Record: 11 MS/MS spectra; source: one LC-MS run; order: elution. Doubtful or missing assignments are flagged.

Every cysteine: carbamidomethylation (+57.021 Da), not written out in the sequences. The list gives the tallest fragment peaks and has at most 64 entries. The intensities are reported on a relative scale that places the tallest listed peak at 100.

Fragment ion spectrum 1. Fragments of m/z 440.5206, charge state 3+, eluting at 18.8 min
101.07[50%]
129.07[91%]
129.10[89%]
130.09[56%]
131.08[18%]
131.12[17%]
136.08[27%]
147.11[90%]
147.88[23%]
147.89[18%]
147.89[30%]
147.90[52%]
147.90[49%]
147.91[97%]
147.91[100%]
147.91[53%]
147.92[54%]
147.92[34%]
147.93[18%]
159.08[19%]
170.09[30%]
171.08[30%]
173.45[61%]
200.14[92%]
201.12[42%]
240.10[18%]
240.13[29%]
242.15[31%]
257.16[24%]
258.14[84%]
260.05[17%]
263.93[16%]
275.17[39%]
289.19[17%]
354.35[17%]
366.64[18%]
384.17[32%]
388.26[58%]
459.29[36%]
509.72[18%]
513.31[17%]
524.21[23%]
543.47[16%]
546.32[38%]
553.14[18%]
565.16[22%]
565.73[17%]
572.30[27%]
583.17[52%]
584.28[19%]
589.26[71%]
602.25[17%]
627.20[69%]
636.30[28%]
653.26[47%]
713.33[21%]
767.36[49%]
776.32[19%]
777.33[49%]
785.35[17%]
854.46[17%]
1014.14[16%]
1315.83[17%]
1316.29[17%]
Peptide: not identified

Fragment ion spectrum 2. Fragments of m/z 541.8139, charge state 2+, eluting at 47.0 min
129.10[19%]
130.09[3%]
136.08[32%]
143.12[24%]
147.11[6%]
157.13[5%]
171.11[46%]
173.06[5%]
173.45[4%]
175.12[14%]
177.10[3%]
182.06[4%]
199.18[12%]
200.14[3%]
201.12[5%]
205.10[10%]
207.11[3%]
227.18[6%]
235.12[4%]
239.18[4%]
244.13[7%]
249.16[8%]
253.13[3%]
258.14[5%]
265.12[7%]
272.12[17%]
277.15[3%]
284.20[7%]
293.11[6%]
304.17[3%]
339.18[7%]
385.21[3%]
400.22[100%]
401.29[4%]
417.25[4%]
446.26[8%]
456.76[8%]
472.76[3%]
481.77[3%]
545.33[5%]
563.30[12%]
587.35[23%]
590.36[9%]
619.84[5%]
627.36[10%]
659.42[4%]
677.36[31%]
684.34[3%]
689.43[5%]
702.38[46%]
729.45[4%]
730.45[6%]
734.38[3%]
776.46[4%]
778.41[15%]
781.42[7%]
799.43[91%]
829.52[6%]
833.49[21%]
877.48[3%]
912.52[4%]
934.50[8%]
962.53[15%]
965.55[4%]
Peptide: no peptide assigned
Part of the spectrum fits: DGVIIYEGSVSSLKR (3+), giving b2 (173.06) | y1 (175.12) | b3 (272.12) | b4 (385.21) | y5 (590.36) | y6 (689.43) | y7 (776.46) | y8 (833.49) | y9 (962.53)

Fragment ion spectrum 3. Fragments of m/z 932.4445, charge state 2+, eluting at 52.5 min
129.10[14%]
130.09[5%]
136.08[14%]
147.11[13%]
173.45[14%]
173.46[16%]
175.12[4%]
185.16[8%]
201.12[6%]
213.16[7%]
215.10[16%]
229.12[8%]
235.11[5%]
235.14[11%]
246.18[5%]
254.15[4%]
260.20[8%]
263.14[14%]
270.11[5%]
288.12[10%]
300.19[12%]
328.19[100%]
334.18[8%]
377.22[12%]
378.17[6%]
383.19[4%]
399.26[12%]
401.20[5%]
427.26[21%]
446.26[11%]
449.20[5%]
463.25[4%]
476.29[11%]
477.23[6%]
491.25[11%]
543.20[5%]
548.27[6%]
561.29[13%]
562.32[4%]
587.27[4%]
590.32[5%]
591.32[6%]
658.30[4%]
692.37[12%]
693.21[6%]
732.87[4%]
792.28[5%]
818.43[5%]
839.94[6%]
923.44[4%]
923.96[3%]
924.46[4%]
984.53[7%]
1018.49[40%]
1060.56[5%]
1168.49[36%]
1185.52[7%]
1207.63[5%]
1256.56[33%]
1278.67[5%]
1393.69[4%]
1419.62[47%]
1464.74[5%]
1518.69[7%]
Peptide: unassigned

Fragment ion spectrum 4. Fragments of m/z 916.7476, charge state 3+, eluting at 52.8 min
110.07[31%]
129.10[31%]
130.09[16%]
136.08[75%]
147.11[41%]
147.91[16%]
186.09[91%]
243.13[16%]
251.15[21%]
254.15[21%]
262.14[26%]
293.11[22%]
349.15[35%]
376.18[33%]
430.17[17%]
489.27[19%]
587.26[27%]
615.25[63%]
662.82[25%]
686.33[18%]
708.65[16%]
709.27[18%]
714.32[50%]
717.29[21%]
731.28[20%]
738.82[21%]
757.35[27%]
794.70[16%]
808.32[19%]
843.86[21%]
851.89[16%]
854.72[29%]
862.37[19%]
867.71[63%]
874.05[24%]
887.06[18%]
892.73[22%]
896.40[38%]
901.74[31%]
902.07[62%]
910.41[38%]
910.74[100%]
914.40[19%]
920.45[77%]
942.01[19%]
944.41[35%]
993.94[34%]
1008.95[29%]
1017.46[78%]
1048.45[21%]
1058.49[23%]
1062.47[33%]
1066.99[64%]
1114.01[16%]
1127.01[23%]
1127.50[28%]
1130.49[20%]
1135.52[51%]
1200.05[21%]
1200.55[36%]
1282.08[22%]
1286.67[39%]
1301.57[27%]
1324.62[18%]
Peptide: no confident match

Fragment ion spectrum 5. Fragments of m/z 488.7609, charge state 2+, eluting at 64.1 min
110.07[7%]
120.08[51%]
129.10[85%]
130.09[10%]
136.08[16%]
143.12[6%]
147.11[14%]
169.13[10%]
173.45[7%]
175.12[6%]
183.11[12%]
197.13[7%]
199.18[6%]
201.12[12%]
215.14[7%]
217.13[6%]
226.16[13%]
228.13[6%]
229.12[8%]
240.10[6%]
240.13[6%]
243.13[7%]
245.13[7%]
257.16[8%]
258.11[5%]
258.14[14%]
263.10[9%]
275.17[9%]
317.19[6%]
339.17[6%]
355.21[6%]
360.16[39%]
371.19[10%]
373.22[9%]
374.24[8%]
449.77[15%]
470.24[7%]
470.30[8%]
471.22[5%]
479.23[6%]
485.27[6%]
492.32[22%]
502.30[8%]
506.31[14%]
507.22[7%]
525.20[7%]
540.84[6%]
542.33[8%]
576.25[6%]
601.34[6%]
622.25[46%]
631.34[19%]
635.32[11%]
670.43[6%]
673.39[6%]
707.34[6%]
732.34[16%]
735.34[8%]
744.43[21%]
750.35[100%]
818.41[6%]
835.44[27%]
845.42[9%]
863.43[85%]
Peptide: LIDTHYSK
Certainty: 70%
Peak labels: y1 (147.11) | y5 (635.32) | y6 (750.35) | y7 (863.43) | y1-H2O (129.10) | y1-NH3 (130.09) | y6-H2O (732.34) | y7-H2O (845.42) | a2 (199.18) | immonium H (110.07) | immonium Y (136.08)

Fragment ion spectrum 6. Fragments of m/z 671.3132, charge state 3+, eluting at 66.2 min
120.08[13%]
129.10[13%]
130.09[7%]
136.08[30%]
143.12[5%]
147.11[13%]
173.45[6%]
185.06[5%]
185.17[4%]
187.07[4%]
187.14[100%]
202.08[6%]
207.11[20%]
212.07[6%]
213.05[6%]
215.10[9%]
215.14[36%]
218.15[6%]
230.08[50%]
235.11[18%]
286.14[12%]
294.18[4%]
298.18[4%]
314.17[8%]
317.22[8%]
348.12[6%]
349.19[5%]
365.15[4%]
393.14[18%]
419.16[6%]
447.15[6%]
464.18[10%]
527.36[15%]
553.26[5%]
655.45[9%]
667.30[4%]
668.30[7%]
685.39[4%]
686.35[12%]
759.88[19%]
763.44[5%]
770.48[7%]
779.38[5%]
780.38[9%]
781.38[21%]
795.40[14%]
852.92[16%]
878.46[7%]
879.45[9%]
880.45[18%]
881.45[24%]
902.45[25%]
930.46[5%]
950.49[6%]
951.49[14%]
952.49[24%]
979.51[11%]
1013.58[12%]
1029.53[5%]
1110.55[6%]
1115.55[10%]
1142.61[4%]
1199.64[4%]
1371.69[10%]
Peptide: no peptide assigned

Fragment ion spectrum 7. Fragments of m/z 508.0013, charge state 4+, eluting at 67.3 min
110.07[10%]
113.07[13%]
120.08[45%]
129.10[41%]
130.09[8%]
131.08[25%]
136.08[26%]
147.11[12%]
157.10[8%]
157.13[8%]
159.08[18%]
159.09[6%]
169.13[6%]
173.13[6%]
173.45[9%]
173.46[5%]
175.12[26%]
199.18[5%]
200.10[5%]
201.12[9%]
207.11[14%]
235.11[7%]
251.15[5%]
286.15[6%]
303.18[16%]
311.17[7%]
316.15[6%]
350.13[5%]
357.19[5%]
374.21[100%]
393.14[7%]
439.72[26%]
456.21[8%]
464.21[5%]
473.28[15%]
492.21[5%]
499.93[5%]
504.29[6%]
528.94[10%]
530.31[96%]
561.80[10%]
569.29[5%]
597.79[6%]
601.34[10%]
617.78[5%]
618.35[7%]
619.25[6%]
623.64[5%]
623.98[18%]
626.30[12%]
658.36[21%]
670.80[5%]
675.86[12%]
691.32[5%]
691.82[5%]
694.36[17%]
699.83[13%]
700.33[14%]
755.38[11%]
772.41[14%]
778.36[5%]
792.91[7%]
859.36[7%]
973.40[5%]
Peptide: no reliable match

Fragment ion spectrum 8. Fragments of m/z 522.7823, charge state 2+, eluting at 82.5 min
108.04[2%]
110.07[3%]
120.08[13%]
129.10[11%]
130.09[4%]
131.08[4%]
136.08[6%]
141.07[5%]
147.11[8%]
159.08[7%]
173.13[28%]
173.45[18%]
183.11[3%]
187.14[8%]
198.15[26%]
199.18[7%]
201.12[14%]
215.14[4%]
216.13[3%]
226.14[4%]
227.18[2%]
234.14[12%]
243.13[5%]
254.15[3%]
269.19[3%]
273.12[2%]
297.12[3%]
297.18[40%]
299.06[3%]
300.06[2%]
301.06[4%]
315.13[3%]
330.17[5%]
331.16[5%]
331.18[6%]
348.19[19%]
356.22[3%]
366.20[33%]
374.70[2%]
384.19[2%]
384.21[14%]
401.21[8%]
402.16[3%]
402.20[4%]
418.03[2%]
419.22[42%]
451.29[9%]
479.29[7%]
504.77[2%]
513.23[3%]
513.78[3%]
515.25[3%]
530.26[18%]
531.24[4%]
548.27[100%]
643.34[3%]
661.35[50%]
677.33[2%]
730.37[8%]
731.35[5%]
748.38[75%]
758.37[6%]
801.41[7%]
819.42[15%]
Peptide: unknown

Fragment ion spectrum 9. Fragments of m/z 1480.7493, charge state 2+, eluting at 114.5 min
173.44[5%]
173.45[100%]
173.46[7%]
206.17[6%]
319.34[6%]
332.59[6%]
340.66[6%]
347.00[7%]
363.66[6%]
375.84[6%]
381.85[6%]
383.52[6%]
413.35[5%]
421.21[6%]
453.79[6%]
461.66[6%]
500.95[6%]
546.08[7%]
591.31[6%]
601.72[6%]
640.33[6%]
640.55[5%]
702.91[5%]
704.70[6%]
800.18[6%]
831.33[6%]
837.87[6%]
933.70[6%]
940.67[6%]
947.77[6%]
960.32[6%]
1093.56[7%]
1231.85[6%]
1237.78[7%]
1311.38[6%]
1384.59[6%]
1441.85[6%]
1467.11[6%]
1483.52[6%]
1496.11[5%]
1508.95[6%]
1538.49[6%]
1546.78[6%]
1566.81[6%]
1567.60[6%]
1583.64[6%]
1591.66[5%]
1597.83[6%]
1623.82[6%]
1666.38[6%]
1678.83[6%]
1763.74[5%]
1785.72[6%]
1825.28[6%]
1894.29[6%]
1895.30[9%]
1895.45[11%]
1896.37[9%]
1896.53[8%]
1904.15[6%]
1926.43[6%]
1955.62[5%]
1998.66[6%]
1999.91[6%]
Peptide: no confident match

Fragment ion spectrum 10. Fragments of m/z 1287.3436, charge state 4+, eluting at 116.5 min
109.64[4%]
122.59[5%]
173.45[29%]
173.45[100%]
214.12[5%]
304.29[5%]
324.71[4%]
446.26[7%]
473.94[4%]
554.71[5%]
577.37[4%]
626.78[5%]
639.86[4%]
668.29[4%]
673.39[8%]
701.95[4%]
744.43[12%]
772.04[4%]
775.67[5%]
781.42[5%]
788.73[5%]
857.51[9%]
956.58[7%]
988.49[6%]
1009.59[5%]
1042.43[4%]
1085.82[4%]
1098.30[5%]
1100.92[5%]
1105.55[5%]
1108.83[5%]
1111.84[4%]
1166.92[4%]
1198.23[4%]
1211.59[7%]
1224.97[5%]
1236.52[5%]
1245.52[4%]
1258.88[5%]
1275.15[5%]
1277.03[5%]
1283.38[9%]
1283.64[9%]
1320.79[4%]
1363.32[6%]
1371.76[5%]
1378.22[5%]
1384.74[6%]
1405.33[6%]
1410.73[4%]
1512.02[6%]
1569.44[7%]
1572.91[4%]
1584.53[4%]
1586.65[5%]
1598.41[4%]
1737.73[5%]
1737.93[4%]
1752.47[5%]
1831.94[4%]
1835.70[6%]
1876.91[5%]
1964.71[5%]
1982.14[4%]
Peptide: no reliable match

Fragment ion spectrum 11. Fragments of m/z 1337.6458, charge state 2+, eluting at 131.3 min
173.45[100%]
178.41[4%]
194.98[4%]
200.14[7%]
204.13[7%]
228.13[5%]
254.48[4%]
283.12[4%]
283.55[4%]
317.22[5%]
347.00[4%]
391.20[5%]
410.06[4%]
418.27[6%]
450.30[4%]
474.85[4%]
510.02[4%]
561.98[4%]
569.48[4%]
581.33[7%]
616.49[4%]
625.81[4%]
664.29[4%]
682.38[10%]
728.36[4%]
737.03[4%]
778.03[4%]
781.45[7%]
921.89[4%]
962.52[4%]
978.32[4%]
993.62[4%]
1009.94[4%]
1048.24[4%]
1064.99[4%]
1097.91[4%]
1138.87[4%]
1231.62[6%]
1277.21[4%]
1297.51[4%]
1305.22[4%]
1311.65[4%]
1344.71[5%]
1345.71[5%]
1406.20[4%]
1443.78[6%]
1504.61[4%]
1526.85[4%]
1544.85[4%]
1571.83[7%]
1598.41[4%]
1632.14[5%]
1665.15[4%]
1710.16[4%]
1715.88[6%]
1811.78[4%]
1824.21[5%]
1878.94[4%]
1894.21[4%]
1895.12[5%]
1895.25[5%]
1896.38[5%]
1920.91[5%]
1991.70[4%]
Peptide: unassigned
Part of the spectrum fits: NLYGTDMYGSGAVLSEAYVTYTLGK (2+), giving y2 (204.13) | b2 (228.13) | y3 (317.22) | b3 (391.20) | y4 (418.27) | y5 (581.33) | b6 (664.29) | y6 (682.38) | y7 (781.45) | y11 (1231.62) | y12 (1344.71) | y13 (1443.78) | y15 (1571.83) | y17 (1715.88) | y18 (1878.94)

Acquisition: The study covers Sulfurospirillum multivorans and Sulfurospirillum cavolei NBRC 109482. Recorded for this sample: material: cells; extract: crude extract, short SDS gel cleanup. Digest: trypsin. How were the spectra acquired? On Orbitrap Fusion, using HCD.